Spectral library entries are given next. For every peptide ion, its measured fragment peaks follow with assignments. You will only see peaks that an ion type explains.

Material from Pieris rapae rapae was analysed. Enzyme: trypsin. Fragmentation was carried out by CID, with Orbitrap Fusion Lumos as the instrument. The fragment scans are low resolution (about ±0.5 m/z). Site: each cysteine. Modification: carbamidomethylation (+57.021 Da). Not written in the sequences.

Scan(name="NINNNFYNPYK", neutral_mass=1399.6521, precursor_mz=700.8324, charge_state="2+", mz_values=[407.17,456.16,521.16,569.94,692.01,831.29,976.25,977.21,994.25,995.36,1059.30,1173.39,1174.33], intensity_values=[0.52,0.18,0.32,0.22,1.00,0.21,0.19,0.25,0.29,0.18,0.24,0.99,0.66], ion=["y3","b4","y4","b5","p-H2O 2+","y6","b8-H2O","b8-NH3","b8","b8 13C","y8","y9","y9 13C"])
Conf.: 99%

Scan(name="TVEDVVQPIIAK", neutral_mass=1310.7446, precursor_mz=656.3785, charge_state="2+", mz_values=[218.18,330.09,331.23,427.10,445.12,526.13,527.13,541.28,542.29,544.20,545.08,556.33,625.30,626.24,643.37,644.23,669.34,670.31,753.18,768.41,769.41,771.15,772.28,981.50,1094.44,1095.47,1111.50,1112.61,1165.58], intensity_values=[0.26,0.07,0.11,0.11,0.14,0.40,0.08,0.64,0.20,0.64,0.09,0.52,0.18,0.07,0.56,0.24,0.50,0.12,0.11,1.00,0.43,0.38,0.07,0.13,0.40,0.30,0.53,0.25,0.08], ion=["y2","b3","y3","b4-H2O","b4","b5-H2O","b5-H2O 13C","y5","y5 13C","b5","b5 13C","y10 2+","b6-H2O","b6-H2O 13C","b6","b6 13C","y6","y6 13C","b7-H2O","y7","y7 13C","b7","b7 13C","b9","b10","b10 13C","y10","y10 13C","b11"])
Conf.: 99%

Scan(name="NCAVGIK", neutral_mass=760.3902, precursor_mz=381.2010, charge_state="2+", mz_values=[147.07,246.99,260.08,275.02,317.14,324.18,328.99,345.96,372.38,416.27,469.25,487.18,488.19,598.11], intensity_values=[0.09,0.05,0.05,0.65,0.40,0.24,0.14,0.29,0.86,0.19,0.08,1.00,0.26,0.08], ion=["y1","a2","y2","b2","y3","y6 2+","b3-NH3","b3","p-H2O 2+","y4","y5-H2O","y5","y5 13C","b6-NH3"])
Conf.: 99%